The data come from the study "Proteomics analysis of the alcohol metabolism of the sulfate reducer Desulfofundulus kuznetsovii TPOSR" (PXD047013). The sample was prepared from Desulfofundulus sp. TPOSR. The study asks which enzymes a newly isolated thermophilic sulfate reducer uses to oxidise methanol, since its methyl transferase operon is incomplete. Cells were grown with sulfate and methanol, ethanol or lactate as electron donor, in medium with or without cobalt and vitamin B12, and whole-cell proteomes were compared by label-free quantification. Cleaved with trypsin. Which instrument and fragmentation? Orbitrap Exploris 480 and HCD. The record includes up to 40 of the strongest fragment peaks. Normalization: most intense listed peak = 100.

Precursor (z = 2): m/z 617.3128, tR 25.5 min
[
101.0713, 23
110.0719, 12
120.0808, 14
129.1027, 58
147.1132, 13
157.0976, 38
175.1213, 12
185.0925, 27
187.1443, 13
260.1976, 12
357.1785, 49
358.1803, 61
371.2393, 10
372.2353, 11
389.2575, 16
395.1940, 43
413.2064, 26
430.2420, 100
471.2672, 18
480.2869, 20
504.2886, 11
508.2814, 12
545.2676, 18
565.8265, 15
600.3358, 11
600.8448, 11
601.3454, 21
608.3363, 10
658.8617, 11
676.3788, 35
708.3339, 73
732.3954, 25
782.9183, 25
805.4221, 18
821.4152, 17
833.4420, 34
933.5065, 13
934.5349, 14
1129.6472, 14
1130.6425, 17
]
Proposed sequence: (pyro)-ESLTIYDPASR [moderate]
Observed mass: 1232.611 Da
Marked peaks: 175.12: y1 | 395.19: b4-18 | 413.21: b4 | 430.24: y4 | 508.28: b5-18 | 545.27: y5 | 708.33: y6 | 821.42: y7